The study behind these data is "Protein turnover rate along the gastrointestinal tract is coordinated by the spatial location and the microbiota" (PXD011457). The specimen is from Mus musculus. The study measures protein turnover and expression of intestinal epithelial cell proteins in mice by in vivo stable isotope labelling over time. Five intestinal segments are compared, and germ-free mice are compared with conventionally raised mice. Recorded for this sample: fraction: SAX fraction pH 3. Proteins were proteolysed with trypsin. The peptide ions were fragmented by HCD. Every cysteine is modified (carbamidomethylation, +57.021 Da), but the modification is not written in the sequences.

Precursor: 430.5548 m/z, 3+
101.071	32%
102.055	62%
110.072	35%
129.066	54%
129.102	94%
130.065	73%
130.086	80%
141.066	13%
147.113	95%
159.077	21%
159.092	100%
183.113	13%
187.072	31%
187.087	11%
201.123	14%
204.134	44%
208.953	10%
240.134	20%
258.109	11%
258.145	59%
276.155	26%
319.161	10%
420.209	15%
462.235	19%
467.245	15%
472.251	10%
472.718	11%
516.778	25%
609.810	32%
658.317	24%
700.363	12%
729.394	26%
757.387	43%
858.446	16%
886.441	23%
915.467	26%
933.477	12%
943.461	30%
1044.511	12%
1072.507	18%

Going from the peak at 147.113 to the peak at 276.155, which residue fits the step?
The residue matching the gap of 129.042 is glutamate (E), residue mass 129.043.

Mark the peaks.
imm. W at 159.092; y1 at 147.113; y1-H2O at 129.102; y1-NH3 at 130.086; imm. E at 102.055; y2-H2O at 258.145; b2 at 129.066; a2 at 101.071; y10++ at 609.810; internal GE at 187.072; y2 at 276.155; y7-H2O at 915.467; y8++ at 516.778; internal GE-CO at 159.077; y3 at 462.235; y7++ at 467.245; y7 at 933.477; b3 at 258.109; internal EVSR at 472.251

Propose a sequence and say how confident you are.
AGEVSREVWEK (99%)

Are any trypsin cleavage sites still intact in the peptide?
Yes; the enzyme missed 1, after R6.

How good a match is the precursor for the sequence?
We calculate m/z 430.5543, so the error is +1.1 ppm.

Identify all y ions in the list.
y1, y2, y3, y7, y8 and y10.